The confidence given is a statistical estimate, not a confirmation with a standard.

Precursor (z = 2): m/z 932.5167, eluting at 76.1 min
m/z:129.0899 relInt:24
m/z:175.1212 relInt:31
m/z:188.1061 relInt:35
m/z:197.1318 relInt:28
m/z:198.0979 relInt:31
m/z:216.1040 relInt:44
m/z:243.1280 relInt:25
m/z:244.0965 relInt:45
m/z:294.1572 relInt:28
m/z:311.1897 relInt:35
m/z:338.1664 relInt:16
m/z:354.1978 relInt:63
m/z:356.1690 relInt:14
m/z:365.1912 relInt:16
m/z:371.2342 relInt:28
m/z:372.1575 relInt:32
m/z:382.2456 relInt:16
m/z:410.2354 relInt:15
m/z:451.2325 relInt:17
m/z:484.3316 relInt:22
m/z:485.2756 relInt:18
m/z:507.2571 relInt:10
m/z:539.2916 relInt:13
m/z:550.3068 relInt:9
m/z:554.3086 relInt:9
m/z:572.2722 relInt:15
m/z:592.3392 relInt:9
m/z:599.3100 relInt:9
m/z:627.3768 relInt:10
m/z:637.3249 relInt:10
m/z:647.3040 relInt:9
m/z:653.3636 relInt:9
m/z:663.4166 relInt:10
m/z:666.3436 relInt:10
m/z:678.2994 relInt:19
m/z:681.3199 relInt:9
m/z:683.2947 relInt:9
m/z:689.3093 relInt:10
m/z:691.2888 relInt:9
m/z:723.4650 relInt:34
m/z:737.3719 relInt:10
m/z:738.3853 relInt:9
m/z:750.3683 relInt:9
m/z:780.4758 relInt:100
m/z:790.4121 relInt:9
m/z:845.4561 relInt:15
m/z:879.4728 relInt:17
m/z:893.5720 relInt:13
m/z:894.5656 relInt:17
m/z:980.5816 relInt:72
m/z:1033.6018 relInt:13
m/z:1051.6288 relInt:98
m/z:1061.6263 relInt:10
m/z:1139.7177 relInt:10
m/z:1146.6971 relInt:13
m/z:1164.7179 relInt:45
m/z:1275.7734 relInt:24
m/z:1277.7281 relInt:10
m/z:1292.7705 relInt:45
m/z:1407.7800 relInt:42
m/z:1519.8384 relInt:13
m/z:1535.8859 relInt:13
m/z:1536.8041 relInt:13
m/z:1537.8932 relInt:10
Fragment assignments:
175.1212,y1
188.1061,a2
244.0965,internal QD
371.2342,y3
484.3316,y4
572.2722,b5
683.2947,b6-NH3
723.4650,y7
780.4758,y8
893.5720,y9
980.5816,y10
1033.6018,y11-H2O
1051.6288,y11
1146.6971,y12-H2O
1164.7179,y12
1275.7734,y13-NH3
1292.7705,y13
1407.7800,y14
1535.8859,y15
Peptide matches:
* NTIQDQLASIGPAALPVR (prob. 99%)
Calculated monoisotopic mass: 1863.0214 Da | Error: -1.4 ppm | From protein: Uncharacterized BCR (Cgl0559, Q8NSV8) | Species: Corynebacterium glutamicum | Stretches of unproven order: N1-I3, P12-A14, P16-V17

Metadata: The sample under study is from Corynebacterium glutamicum ATCC 13032. The sample: strain: ATCC 13032; genotype: wild type; material: cells; medium: glucose minimal medium; time: late exponential phase; treatment: regular iron; dose: 36 µM iron. The proteins had been digested by trypsin. Mass spectrometer used: TripleTOF 6600.